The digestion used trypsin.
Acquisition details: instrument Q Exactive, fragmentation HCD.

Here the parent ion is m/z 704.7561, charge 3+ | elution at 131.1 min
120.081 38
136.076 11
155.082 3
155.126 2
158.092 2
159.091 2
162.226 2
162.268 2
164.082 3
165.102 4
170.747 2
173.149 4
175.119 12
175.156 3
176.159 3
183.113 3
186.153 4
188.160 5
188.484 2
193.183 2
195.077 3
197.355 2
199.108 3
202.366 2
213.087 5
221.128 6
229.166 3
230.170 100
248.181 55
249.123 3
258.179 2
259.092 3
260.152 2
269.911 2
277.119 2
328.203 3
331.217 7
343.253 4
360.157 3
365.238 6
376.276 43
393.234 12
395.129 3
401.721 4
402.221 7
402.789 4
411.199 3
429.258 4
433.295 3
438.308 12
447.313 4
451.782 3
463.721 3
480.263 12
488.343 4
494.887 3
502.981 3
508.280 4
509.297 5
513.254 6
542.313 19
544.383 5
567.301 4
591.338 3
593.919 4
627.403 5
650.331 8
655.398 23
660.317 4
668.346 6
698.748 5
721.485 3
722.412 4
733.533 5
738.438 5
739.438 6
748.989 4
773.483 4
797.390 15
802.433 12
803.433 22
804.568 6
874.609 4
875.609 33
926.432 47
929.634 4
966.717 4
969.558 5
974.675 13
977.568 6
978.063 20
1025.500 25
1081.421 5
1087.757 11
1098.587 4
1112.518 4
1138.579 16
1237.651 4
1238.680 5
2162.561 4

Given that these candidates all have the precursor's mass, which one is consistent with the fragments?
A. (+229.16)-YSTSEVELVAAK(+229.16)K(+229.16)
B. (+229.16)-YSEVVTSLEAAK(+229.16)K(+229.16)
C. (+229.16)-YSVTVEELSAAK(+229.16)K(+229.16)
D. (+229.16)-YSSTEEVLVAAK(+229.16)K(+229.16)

D, i.e. (+229.16)-YSSTEEVLVAAK(+229.16)K(+229.16). The number of matched b and y ions is 16 for A, 9 for B, 9 for C and 20 for D.

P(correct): 99%
Peak identities: {"immonium Y": 136.076, "intact tag": 230.170, "a1": 365.238, "y1": 376.276, "b1": 393.234, "y3++": 402.789, "y4++": 438.308, "b2": 480.263, "y6++": 544.383, "b3": 567.301, "y7++": 593.919, "b4-H2O": 650.331, "b4": 668.346, "prec-H2O+++": 698.748, "y2": 733.533, "y10++": 773.483, "b5": 797.390, "y3": 804.568, "y4": 875.609, "b6": 926.432, "y5": 974.675, "b7": 1025.500, "y6": 1087.757, "b8": 1138.579, "b9": 1237.651}